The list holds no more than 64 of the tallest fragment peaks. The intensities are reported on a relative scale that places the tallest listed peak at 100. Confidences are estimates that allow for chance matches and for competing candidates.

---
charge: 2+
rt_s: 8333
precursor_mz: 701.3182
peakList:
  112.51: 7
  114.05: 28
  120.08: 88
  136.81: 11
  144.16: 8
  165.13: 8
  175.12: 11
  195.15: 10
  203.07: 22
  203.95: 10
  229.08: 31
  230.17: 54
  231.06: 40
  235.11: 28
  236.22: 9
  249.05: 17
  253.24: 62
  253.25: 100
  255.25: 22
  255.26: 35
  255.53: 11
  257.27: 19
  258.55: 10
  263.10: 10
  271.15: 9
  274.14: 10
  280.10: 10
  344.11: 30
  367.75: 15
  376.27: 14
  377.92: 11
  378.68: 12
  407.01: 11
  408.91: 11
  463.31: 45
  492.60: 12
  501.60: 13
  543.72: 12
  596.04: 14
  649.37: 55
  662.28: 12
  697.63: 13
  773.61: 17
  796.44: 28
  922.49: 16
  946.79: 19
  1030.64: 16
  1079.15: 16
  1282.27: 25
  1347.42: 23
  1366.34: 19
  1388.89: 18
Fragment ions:
| m/z | ion |
|---|---|
| 376.27 | y1 +K(tmt) |
| 463.31 | y2 +S |
| 649.37 | y4 +GE |
| 796.44 | y5 +F |
| 114.05 | b1 +(ac)-A |
| 229.08 | b2 +D |
| 344.11 | b3 +D |
| 120.08 | immonium F |
| 230.17 | intact tag |
Sequence: (ac)-ADDFDFGESK(tmt)
Match probability: 99%
Mods: acetylation on the N-terminus and a TMT 6/10/11-plex tag on K10
Chemical formula: C59[13C]4H89N12[15N]O23
Precursor mass error: -5.7 ppm
Explained intensity: 32%
Cleavages seen: 7 of 9
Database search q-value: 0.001
Protein match: Intraflagellar transport protein 43 (MGAL_10B088271, A0A8B6H4N7)
Taxon: Mytilus galloprovincialis
Residues the ladder does not order: F4-D5, G7-E8

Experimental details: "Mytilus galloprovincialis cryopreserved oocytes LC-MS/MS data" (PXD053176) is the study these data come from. Species sampled: Mytilus galloprovincialis. Digestion: trypsin. Instrument of acquisition: LTQ Orbitrap Elite.